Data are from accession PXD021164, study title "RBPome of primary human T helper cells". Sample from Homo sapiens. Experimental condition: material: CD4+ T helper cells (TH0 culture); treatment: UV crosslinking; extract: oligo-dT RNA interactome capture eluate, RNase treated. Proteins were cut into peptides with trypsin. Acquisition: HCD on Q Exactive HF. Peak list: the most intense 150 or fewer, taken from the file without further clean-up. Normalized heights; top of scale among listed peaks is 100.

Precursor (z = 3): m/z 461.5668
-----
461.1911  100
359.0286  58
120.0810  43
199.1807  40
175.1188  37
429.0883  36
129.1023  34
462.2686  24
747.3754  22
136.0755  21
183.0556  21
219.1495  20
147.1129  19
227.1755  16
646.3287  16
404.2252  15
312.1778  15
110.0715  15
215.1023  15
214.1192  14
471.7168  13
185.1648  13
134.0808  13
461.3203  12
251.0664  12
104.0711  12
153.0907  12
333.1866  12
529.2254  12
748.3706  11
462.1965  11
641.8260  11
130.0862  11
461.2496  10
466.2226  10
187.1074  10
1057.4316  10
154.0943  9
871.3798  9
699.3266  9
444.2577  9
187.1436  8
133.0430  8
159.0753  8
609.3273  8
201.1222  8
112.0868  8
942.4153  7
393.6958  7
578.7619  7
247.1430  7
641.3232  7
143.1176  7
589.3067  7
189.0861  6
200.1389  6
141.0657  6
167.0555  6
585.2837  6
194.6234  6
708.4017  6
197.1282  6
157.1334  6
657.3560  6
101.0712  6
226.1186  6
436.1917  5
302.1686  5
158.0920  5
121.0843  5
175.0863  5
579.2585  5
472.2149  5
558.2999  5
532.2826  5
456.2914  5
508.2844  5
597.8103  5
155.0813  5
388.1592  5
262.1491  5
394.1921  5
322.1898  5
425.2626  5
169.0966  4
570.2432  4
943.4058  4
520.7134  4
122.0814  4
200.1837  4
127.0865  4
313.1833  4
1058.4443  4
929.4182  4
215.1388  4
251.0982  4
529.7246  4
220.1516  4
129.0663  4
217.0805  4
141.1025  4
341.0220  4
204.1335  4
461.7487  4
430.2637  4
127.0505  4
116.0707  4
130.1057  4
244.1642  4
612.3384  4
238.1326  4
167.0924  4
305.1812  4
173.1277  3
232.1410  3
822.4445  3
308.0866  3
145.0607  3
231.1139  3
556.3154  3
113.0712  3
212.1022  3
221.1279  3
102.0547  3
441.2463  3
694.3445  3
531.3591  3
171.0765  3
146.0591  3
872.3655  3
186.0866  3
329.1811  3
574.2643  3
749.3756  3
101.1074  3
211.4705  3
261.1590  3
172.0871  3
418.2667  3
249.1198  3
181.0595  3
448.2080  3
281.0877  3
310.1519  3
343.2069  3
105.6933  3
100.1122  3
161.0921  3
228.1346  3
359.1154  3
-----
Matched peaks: y(1) +R (175.1188), y(2) +H (312.1778), y(3) +L (425.2626), y(4) +C[Carbamidomethyl] (585.2837), y(5) +N (699.3266), y(6) +D[Carbamidomethyl] (871.3798), y(6)(2+) (436.1917), y(7) +A (942.4153), y(7)(2+) (471.7168), y(8) +D (1057.4316), y(8)(2+) (529.2254), y(9)(2+) +V (578.7619), b(2) +LL (227.1755), y(1)-NH3 (158.0920), y(8)-NH3(2+) (520.7134), y(9)-NH3(2+) (570.2432), a(2) (199.1807), int DAD[Carbamidomethyl] (359.1154), Imm-H (110.0715), Imm-R-NH3 (112.0868), Imm-C(cam) (133.0430), a(2) isotope (200.1837), y(2) isotope (313.1833), y(7)(2+) isotope (472.2149), y(8)(2+) isotope (529.7246), y(9)(2+) isotope (579.2585), y(8) isotope (1058.4443)
Proposed peptides:
* LLVDAD[Carbamidomethyl]NC[Carbamidomethyl]LHR | 90%
Formula: C57H95N19O19S
Calculated monoisotopic mass: 1381.6772 Da
Mass error: +1.0 ppm
Backbone bonds with an ion: 9 of 10
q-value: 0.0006
From protein: Constitutive coactivator of PPAR-gamma-like protein 1 (FAM120A, Q9NZB2)
Neutral mass: 1381.679 Da
Order not shown by the fragments: none